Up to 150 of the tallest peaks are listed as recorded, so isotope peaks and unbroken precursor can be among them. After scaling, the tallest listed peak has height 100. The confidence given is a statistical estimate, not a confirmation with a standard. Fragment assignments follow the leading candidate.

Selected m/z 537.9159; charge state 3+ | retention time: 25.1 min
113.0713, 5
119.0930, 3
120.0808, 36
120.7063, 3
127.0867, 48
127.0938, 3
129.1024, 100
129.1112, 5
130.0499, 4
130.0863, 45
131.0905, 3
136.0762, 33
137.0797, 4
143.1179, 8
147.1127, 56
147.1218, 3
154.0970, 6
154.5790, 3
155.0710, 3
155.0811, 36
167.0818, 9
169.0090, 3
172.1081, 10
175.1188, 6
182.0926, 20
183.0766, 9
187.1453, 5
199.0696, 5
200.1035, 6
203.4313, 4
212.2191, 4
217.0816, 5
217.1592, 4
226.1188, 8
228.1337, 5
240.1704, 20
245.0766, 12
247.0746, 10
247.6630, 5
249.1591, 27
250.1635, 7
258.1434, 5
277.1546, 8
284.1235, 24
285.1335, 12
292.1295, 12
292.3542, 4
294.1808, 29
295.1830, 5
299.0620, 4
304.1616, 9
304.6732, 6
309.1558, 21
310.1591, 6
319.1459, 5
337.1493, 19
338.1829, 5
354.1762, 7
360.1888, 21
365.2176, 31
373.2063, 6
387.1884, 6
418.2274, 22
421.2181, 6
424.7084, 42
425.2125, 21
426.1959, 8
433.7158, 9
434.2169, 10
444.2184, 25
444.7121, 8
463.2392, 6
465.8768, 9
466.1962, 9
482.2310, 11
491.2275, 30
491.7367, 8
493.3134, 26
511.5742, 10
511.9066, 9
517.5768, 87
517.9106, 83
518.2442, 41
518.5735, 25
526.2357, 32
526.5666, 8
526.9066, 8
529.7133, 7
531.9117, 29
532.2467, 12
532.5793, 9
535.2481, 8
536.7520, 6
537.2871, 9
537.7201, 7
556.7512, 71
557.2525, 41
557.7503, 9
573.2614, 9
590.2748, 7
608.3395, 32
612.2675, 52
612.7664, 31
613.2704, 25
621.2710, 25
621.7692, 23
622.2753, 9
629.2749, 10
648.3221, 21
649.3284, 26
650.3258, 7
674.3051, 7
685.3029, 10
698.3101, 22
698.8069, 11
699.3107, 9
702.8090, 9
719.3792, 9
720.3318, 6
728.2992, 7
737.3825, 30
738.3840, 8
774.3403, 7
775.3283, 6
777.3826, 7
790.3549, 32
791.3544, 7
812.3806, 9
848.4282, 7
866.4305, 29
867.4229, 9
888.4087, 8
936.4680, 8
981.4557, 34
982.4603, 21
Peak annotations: 147.1127: y1 +K | 294.1808: y2 +F | 365.2176: y3 +A | 493.3134: y4 +K | 608.3395: y5 +D | 304.6732: y5^2 | 737.3825: y6 +E | 866.4305: y7 +E | 433.7158: y7^2 | 981.4557: y8 +D | 491.2275: y8^2 | 556.7512: y9^2 +M | 621.2710: y10^2 +E | 129.1024: y1-18 | 130.0863: y1-17 | 277.1546: y2-17 | 360.1888: y6-18^2 | 424.7084: y7-18^2 | 612.2675: y10-18^2 | 354.1762: b3-17 | 482.2310: b4-18 | 728.2992: b6-18 | 531.9117: precursor-18^3 | 217.0816: internal DE-28 | 245.0766: internal DE | 247.0746: internal MD | 258.1434: internal KE | 120.0808: F immonium | 131.0905: y1-17 iso1 | 295.1830: y2 iso1 | 425.2125: y7-18^2 iso1 | 532.2467: precursor-18^3 iso1 | 532.5793: precursor-18^3 iso2 | 557.2525: y9^2 iso1 | 557.7503: y9^2 iso2 | 612.7664: y10-18^2 iso1 | 613.2704: y10-18^2 iso2 | 621.7692: y10^2 iso1 | 622.2753: y10^2 iso2 | 738.3840: y6 iso1 | 982.4603: y8 iso1
Match: (carb)-QAKEMDEEDKAFK - tentative; or QAK(carb)EMDEEDKAFK - tentative
The fragments leave the site open.

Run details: The sample under study is from Homo sapiens. Sample details: strain: LoVo. Proteins were proteolysed with trypsin. The method of fragmentation was HCD.